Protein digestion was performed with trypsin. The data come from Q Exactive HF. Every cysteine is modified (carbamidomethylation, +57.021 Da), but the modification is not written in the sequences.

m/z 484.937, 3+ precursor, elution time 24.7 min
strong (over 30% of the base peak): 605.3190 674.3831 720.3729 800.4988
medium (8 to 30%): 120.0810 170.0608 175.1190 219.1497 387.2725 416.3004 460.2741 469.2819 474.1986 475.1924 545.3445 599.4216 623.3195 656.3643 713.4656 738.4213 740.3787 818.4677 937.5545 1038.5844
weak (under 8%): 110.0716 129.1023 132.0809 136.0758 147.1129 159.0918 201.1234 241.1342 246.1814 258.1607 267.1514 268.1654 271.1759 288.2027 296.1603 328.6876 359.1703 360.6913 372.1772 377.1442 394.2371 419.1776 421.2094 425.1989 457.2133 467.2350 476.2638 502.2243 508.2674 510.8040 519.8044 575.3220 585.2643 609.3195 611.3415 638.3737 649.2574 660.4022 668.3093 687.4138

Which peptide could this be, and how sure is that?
{"WVETHSNLVVLR": "99%"}

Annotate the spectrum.
800.4988 [y7], 713.4656 [y6], 937.5545 [y8], 469.2819 [y8²⁺], 175.1190 [y1], 599.4216 [y5], 460.2741 [y8-H2O²⁺], 387.2725 [y3], 519.8044 [y9²⁺], 159.0918 [immonium W], 575.3220 [y10-H2O²⁺], 258.1607 [a2], 110.0716 [immonium H], 288.2027 [y2], 419.1776 [b7-NH3²⁺], 510.8040 [y9-H2O²⁺], 271.1759 [y2-NH3]

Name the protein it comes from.
histidinol-phosphate transaminase (PPAR00522_LOCUS14040, A0A7S0V7D7, Polytomella parva), residues 252 to 263.

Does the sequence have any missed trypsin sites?
Zero missed sites.

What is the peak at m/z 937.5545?
The m/z 937.5545 peak is y8, meaning the last 8 residues (HSNLVVLR), charge 1+.